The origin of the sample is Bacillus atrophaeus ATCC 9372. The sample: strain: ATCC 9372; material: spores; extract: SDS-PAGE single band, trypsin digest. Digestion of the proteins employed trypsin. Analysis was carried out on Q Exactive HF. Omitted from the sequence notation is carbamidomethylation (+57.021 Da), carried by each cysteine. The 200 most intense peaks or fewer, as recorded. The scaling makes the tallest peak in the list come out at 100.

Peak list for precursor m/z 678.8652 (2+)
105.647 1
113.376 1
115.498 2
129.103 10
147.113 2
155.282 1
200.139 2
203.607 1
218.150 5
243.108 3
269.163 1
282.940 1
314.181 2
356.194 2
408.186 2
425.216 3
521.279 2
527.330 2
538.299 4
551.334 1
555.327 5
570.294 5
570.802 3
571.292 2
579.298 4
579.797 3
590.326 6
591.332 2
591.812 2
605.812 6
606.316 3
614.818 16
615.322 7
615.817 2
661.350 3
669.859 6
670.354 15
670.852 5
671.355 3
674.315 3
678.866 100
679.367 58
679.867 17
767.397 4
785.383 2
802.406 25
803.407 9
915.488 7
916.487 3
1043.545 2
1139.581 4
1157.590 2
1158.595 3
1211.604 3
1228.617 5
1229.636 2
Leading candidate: KANQLPDRSEAK
Confidence: very strong, 99%
Calculated mass: 1355.7157 Da
Precursor mass error: +0.1 ppm
Bond coverage: 8 of 11
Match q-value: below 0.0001
Source protein: Oligopeptidase F (BATR1942_03410, A0ABM5LV82)
Organism: Bacillus atrophaeus
Precursor neutral mass: 1355.716 Da
Stretches of unproven order: P6-D7, R8-E10
Peak labels: [(678.866, "precursor²⁺"), (679.367, "precursor²⁺ M+1"), (802.406, "y7"), (679.867, "precursor²⁺ M+2"), (614.818, "y11²⁺"), (670.354, "precursor-NH3²⁺"), (129.103, "y1-H2O"), (803.407, "y7 M+1"), (615.322, "y11²⁺ M+1"), (915.488, "y8"), (669.859, "precursor-H2O²⁺"), (605.812, "b11²⁺"), (590.326, "y5"), (570.294, "b10²⁺"), (670.852, "precursor-NH3²⁺ M+1"), (218.150, "y2"), (1228.617, "y11"), (555.327, "b5"), (538.299, "b5-NH3"), (579.298, "y10²⁺"), (1139.581, "b10"), (767.397, "b7"), (243.108, "int(NQ)"), (1158.595, "y10 M+1"), (606.316, "b11²⁺ M+1"), (1211.604, "y11-NH3"), (916.487, "y8 M+1"), (425.216, "b4-NH3"), (579.797, "y10²⁺ M+1"), (671.355, "precursor-NH3²⁺ M+2"), (1157.590, "y10"), (527.330, "a5"), (1043.545, "y9"), (314.181, "b3"), (356.194, "int(NQL)"), (147.113, "y1"), (200.139, "b2"), (591.332, "y5 M+1"), (785.383, "y7-NH3")]